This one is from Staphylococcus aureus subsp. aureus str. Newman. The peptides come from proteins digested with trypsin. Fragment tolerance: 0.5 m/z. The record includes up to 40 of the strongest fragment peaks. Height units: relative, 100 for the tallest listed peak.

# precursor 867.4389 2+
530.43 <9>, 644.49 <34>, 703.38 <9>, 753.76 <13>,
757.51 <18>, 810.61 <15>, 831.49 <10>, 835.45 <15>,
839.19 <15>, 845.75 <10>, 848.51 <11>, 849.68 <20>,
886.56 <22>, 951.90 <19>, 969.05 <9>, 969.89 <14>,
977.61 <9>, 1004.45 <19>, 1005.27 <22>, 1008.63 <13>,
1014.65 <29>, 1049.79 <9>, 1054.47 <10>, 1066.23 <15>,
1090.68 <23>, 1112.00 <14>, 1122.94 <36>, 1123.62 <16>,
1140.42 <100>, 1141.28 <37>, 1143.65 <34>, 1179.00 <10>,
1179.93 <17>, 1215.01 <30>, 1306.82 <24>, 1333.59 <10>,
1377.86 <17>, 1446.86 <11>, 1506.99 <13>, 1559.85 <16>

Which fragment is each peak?
y(9) at 1143.65 | y(5) at 644.49 | y(8) at 1014.65 | y(10) at 1306.82 | b(9) at 1090.68 | y(7) at 886.56 | y(6) at 757.51 | y(11) at 1377.86 | b(13) at 1559.85 | y(13)++ at 810.61 | b(12) at 1446.86 | b(7) at 848.51 | b(11) at 1333.59 | b(7)-NH3 at 831.49 | b(8) at 977.61 | b(6)-NH3 at 703.38 | y(4) at 530.43

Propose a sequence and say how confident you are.
#1 NIEAYEQEINEIIR [99%]

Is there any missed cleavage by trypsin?
No missed sites.

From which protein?
Uncharacterized protein (NWMN_0414, A0A0H3K716), residues 68 to 81.